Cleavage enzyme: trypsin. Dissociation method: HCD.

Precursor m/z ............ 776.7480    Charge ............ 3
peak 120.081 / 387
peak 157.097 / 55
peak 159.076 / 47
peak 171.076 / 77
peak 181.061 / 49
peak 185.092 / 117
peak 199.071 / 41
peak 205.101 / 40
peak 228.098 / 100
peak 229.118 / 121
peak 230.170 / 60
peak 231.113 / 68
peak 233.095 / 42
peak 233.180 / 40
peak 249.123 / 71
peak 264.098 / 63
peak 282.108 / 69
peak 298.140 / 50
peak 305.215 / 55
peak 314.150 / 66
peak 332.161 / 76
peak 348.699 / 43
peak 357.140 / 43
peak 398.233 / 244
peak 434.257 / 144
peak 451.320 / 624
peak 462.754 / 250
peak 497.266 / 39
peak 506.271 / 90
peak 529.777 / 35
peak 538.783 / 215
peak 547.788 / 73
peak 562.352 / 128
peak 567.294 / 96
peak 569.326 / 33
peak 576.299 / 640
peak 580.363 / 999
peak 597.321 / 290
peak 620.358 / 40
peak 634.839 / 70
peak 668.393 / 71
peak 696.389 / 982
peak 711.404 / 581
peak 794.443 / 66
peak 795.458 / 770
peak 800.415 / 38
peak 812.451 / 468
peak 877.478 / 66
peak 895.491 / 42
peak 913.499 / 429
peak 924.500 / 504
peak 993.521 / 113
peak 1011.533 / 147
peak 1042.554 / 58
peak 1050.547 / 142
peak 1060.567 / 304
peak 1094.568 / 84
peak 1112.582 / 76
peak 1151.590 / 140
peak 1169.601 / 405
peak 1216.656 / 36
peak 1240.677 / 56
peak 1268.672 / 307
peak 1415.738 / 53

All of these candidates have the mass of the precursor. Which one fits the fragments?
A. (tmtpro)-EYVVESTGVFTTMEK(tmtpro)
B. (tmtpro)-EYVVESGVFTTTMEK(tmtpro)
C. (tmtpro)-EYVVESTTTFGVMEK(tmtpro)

(tmtpro)-EYVVESTGVFTTMEK(tmtpro), listed as A.

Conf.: confident
Marked peaks:
| m/z | ion |
|---|---|
| 120.081 | imm. F |
| 157.097 | internal GV |
| 159.076 | internal TG |
| 205.101 | internal TM-CO |
| 229.118 | internal VE |
| 231.113 | internal FT-H2O |
| 233.095 | internal TM |
| 249.123 | internal FT |
| 305.215 | tag ion |
| 434.257 | b1 |
| 451.320 | y1 |
| 562.352 | y2-H2O |
| 569.326 | a2 |
| 580.363 | y2 |
| 597.321 | b2 |
| 668.393 | a3 |
| 696.389 | b3 |
| 711.404 | y3 |
| 794.443 | y4-H2O |
| 795.458 | b4 |
| 812.451 | y4 |
| 895.491 | y5-H2O |
| 913.499 | y5 |
| 924.500 | b5 |
| 993.521 | b6-H2O |
| 1011.533 | b6 |
| 1042.554 | y6-H2O |
| 1060.567 | y6 |
| 1094.568 | b7-H2O |
| 1112.582 | b7 |
| 1151.590 | b8-H2O |
| 1169.601 | b8 |
| 1216.656 | y8 |
| 1240.677 | a9 |
| 1268.672 | b9 |
| 1415.738 | b10 |